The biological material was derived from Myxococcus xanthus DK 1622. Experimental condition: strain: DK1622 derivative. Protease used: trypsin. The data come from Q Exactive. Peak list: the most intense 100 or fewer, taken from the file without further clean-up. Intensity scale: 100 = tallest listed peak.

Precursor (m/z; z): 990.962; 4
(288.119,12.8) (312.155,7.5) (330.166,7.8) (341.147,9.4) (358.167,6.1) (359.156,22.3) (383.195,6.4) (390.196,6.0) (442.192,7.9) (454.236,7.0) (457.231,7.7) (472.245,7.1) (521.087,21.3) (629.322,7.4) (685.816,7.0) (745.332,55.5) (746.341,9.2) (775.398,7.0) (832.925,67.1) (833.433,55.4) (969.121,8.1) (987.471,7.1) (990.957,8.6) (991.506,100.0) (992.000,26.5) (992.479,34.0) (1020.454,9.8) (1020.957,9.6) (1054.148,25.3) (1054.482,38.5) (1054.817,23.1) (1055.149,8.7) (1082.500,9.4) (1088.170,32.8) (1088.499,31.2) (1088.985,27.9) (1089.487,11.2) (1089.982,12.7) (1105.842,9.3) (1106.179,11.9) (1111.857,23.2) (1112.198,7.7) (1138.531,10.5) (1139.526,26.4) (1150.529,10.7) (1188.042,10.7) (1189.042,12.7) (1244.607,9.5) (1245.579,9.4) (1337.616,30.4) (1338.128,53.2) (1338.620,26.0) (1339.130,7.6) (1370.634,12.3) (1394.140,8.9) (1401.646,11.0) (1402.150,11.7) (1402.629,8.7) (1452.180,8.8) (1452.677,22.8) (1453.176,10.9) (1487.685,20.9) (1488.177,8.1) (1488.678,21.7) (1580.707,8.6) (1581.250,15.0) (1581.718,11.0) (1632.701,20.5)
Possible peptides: {"VEIDTAATGEATQGEIVVHGHNVMMGYYNKPEENEK": "confident, 99%"}
Modified residues: none
Chemical formula: C169H262N46O60S2
Bonds covered: 18 of 35
Taxon: Myxococcus xanthus
Measured neutral mass: 3959.819 Da
Identified fragments:
m/z 390.196: y(3)
m/z 745.332: y(6)
m/z 1150.529: y(9)
m/z 1370.634: y(11)
m/z 685.816: y(11)²⁺
m/z 1632.701: y(13)
m/z 1020.454: y(17)²⁺
m/z 1088.985: y(18)²⁺
m/z 1138.531: y(19)²⁺
m/z 1188.042: y(20)²⁺
m/z 1244.607: y(21)²⁺
m/z 1337.616: y(23)²⁺
m/z 1401.646: y(24)²⁺
m/z 1452.180: y(25)²⁺
m/z 1580.707: y(28)²⁺
m/z 1054.148: y(28)³⁺
m/z 457.231: b(4)
m/z 629.322: b(6)
m/z 987.471: b(10)
m/z 1487.685: b(28)²⁺
m/z 288.119: internal DTA
m/z 312.155: internal IDT-H2O
m/z 330.166: internal IDT
m/z 359.156: internal DTAA
m/z 746.341: y(6)+i
m/z 1020.957: y(17)²⁺+i
m/z 1054.482: y(28)³⁺+i
m/z 1054.817: y(28)³⁺+2i
m/z 1055.149: y(28)³⁺+3i
m/z 1089.487: y(18)²⁺+i
m/z 1089.982: y(18)²⁺+2i
m/z 1338.128: y(23)²⁺+i
m/z 1338.620: y(23)²⁺+2i
m/z 1339.130: y(23)²⁺+3i
m/z 1402.150: y(24)²⁺+i
m/z 1452.677: y(25)²⁺+i
m/z 1453.176: y(25)²⁺+2i
m/z 1488.177: b(28)²⁺+i
m/z 1488.678: b(28)²⁺+2i